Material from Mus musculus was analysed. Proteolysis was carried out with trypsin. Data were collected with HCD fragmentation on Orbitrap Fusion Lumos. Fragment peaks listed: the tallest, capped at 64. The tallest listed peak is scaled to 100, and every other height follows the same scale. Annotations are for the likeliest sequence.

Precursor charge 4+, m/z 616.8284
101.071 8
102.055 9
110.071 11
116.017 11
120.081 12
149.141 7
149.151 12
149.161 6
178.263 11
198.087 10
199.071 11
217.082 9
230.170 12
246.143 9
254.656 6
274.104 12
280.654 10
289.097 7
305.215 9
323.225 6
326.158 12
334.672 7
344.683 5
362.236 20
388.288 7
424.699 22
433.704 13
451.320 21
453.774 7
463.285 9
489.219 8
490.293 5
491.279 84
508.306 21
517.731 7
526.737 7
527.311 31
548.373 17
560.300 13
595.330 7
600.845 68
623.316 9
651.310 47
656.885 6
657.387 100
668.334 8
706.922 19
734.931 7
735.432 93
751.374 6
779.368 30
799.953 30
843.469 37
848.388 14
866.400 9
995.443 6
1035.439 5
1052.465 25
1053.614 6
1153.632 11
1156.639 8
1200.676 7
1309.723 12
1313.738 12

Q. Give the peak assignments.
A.
451.320	y1
453.774	y5^2
1053.614	y6
527.311	y6^2
1200.676	y7
600.845	y7^2
657.387	y8^2
706.922	y9^2
735.432	y10^2
799.953	y11^2
843.469	y12^2
362.236	b1
491.279	b2
651.310	b3
779.368	b4
866.400	b5
995.443	b6
1052.465	b7
848.388	b5-18
1035.439	b7-17
463.285	a2
623.316	a3
751.374	a4
199.071	internal-SE-18
217.082	internal-SE
274.104	internal-SEG
289.097	internal-C(+57.02)Q
101.071	imm Q
102.055	imm E
120.081	imm F
305.215	cleaved tag

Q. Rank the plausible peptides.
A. (+304.21)-GEC(+57.02)QSEGVLFFQGNRK(+304.21) [confident, 99%]

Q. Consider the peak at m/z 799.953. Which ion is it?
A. m/z 799.953 is due to y11^2, that is, the last 11 residues (EGVLFFQGNRK), charge 2+.

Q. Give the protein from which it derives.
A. Hemopexin (Hpx, Q91X72), residues 151 to 166 (not unique: other genes encoding it, 1).

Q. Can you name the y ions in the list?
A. y1, y5, y6, y7, y8, y9, y10, y11 and y12.